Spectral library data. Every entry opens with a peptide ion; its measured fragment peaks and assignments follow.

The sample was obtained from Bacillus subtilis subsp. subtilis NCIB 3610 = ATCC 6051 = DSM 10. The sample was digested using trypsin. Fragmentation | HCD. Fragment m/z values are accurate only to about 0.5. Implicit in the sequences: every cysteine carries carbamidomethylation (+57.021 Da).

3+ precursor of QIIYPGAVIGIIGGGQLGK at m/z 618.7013
204.10 = 0.116 "y2"
211.14 = 0.100
214.16 = 0.109
226.06 = 0.074
242.17 = 0.104 "b2"
243.05 = 0.130
245.13 = 0.082
277.15 = 0.078
279.20 = 0.170
300.12 = 0.094 "y3-NH3"
317.12 = 0.133 "y3"
325.20 = 0.111
338.18 = 0.070 "b3-NH3"
340.09 = 0.365
341.09 = 0.076
344.09 = 0.081
355.15 = 0.124 "b3"
365.26 = 0.094 "y8²⁺"
372.29 = 0.094
396.01 = 0.079
408.17 = 0.066
412.98 = 0.189
421.93 = 0.143 "y9²⁺"
425.11 = 0.086
438.14 = 0.091
453.12 = 0.156
454.18 = 0.067
457.27 = 0.068
472.15 = 0.153
478.39 = 0.102 "b9²⁺"
488.17 = 0.072
495.24 = 0.103
497.67 = 0.084
501.25 = 0.073 "b4-NH3"
502.22 = 0.107 "y5"
506.81 = 0.196 "y11²⁺ or b10²⁺"
518.17 = 0.096 "b4"
559.23 = 0.270 "y6"
585.23 = 0.090
601.17 = 0.253
609.97 = 0.066
616.28 = 1.000 "y7"
714.31 = 0.246
729.35 = 0.532 "y8"
730.27 = 0.149 "y8 isotope"
743.31 = 0.325 "b7"
744.38 = 0.067 "b7 isotope"
748.35 = 0.067
824.26 = 0.089
842.45 = 0.585 "y9 or b8"
843.49 = 0.109
861.39 = 0.171
877.24 = 0.132
899.46 = 0.393 "y10"
900.65 = 0.132 "y10 isotope"
990.40 = 0.583
991.55 = 0.132
994.37 = 0.068
1012.55 = 0.320 "y11 or b10"
1013.50 = 0.113
1024.46 = 0.099
1109.44 = 0.074
1125.57 = 0.077 "b11"
1137.51 = 0.208
Confidence: near certain, 99%

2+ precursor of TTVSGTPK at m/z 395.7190
201.11 = 0.045
203.12 = 0.275 "b2"
204.08 = 0.036
209.10 = 0.024
212.19 = 0.110
221.07 = 0.134
222.02 = 0.024
223.11 = 0.198
224.16 = 0.045
226.15 = 0.157 "y2-H2O"
227.31 = 0.048
238.14 = 0.033
239.05 = 0.585
240.09 = 0.052
244.16 = 0.833 "y2"
245.14 = 0.069
246.04 = 0.025
249.12 = 0.023
267.12 = 0.046
270.23 = 0.022
284.13 = 0.130 "b3-H2O"
294.77 = 0.047
299.01 = 0.058
300.25 = 0.022
301.21 = 0.033
307.79 = 0.041
325.10 = 0.021
327.17 = 0.069 "y3-H2O"
336.14 = 0.023
343.03 = 0.038
345.21 = 0.083 "y3"
350.15 = 0.035
351.26 = 0.028
352.27 = 0.028
355.79 = 0.068
361.21 = 0.022
364.66 = 0.201
365.28 = 0.037
368.10 = 0.023
373.73 = 0.030
378.04 = 0.090
379.04 = 0.059
384.19 = 0.140 "y4-H2O"
385.49 = 0.021
386.83 = 0.067
402.19 = 0.064 "y4"
424.11 = 0.026
445.21 = 0.032
448.08 = 0.032
471.18 = 0.209 "y5-H2O"
472.09 = 0.022 "y5-H2O isotope"
485.17 = 0.025
489.24 = 0.632 "y5"
490.14 = 0.120 "y5 isotope"
544.25 = 0.035
553.30 = 0.023
570.25 = 0.250 "y6-H2O"
571.38 = 0.033
588.27 = 1.000 "y6"
589.26 = 0.160 "y6 isotope"
671.24 = 0.056
689.26 = 0.220 "y7"
690.27 = 0.023 "y7 isotope"
699.10 = 0.028
Confidence: near certain, 99%

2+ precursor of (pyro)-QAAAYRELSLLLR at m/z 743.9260
213.17 = 0.279
216.07 = 0.441
219.12 = 0.279
227.12 = 0.507
235.10 = 0.278
244.11 = 0.335
254.08 = 0.331 "b3"
261.14 = 0.252
271.20 = 0.451
287.18 = 0.229
288.16 = 0.270 "y2"
297.14 = 0.277 "a4"
298.19 = 0.347
303.14 = 0.248
315.03 = 0.234
325.23 = 0.659 "b4"
326.19 = 0.262
330.14 = 0.313
331.10 = 0.401
332.17 = 0.243
357.13 = 0.261
359.15 = 0.257
374.20 = 0.353
384.21 = 0.273 "y3-NH3"
401.14 = 0.606 "y3"
402.15 = 0.301
445.13 = 0.246
454.64 = 0.324
467.28 = 0.286
470.15 = 0.259 "b5-H2O"
487.54 = 0.302
514.21 = 0.293 "y4"
515.13 = 0.243
516.35 = 0.323
545.23 = 0.294
586.17 = 0.255
601.31 = 0.305 "y5"
613.25 = 0.227
631.07 = 0.314
644.51 = 0.275
668.26 = 0.228
700.30 = 0.275
714.29 = 0.281 "y6"
715.39 = 0.346
719.16 = 0.270
723.23 = 0.227
726.15 = 0.333
735.68 = 0.510
746.48 = 0.302
799.30 = 0.320
808.33 = 0.271
809.18 = 0.315
844.38 = 0.350
870.25 = 0.330
933.37 = 0.225
955.30 = 0.448
956.34 = 1.000
983.47 = 0.449
1043.50 = 0.286
1087.53 = 0.415
1146.72 = 0.313
1156.68 = 0.458
1172.63 = 0.223
1199.64 = 0.296 "b11"
Confidence: near certain, 98%

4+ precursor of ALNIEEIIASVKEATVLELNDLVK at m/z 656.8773
201.14 = 0.165
215.08 = 0.250
217.10 = 0.131
228.19 = 0.288
240.04 = 0.158
243.24 = 0.263
283.84 = 0.132
299.18 = 0.247 "b3"
343.02 = 0.181
356.22 = 0.152
372.09 = 0.189
383.02 = 0.226
384.06 = 0.207
397.85 = 0.133
411.12 = 1.000
412.24 = 0.291
413.24 = 0.175
430.21 = 0.136
454.08 = 0.193
459.17 = 0.183
469.51 = 0.148
472.31 = 0.313 "y8²⁺"
474.18 = 0.220 "y4"
486.05 = 0.136
488.16 = 0.147
510.10 = 0.545
511.23 = 0.131
526.11 = 0.129
529.45 = 0.145
540.90 = 0.191
542.12 = 0.161
544.14 = 0.231
555.82 = 0.133
557.11 = 0.180
557.95 = 0.162
565.02 = 0.148
572.18 = 0.159
588.22 = 0.314 "y5"
592.97 = 0.141
612.33 = 0.177
629.18 = 0.247
639.17 = 0.382
640.13 = 0.307
648.43 = 0.348
670.26 = 0.383 "b6"
700.65 = 0.143
701.35 = 0.541 "y6"
702.27 = 0.175 "y6 isotope"
706.12 = 0.159 "b13²⁺"
711.93 = 0.144
736.59 = 0.149 "y13²⁺"
757.34 = 0.260
782.52 = 0.129
783.25 = 0.359 "b7"
784.13 = 0.155 "b7 isotope"
813.24 = 0.142
830.37 = 0.743 "y7"
831.80 = 0.521
865.68 = 0.140
921.57 = 0.137 "y17²⁺"
929.41 = 0.165
943.35 = 0.332 "y8"
944.31 = 0.184 "y8 isotope"
1000.31 = 0.159
Confidence: near certain, 99%

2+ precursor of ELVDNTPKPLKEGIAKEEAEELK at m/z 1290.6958
215.20 = 0.157 "a2"
226.19 = 0.446
227.10 = 0.110
243.16 = 0.256 "b2"
260.11 = 0.153 "y2"
295.71 = 0.061
330.15 = 0.079
331.09 = 0.103
371.19 = 0.139 "y3-H2O"
389.05 = 0.115 "y3"
458.11 = 0.081
518.30 = 0.158 "y4"
539.13 = 0.058
555.91 = 0.060
559.11 = 0.085
564.34 = 0.055
571.13 = 0.071 "b5"
589.26 = 0.284 "y5"
590.24 = 0.074 "y5 isotope"
636.29 = 0.070
638.04 = 0.061
654.13 = 0.235 "b6-H2O"
655.16 = 0.144
672.40 = 0.154 "b6"
673.36 = 0.128
718.28 = 0.229 "y6"
719.10 = 0.081 "y6 isotope"
803.83 = 0.059
843.08 = 0.096
847.20 = 0.076 "y7"
848.27 = 0.078
863.38 = 0.065
880.52 = 0.076 "b8-NH3"
882.20 = 0.068
902.36 = 0.121
955.47 = 0.650 "y17²⁺"
967.39 = 0.058
975.55 = 0.111 "y8"
976.33 = 0.057
990.19 = 0.089
990.85 = 0.067
998.48 = 0.056
1005.32 = 0.054
1005.94 = 0.156
1006.80 = 0.107
1032.59 = 0.081
1045.39 = 0.059
1046.46 = 0.114 "y9"
1047.63 = 0.081 "y9 isotope"
1053.88 = 0.177
1062.40 = 0.094
1063.23 = 1.000
1066.58 = 0.060
1072.21 = 0.057
1088.39 = 0.164
1089.44 = 0.057
1097.00 = 0.345 "b20²⁺"
1097.73 = 0.074
1098.39 = 0.065
1104.19 = 0.064
1120.38 = 0.184
1152.68 = 0.194
1161.73 = 0.962
1170.06 = 0.152
Confidence: near certain, 99%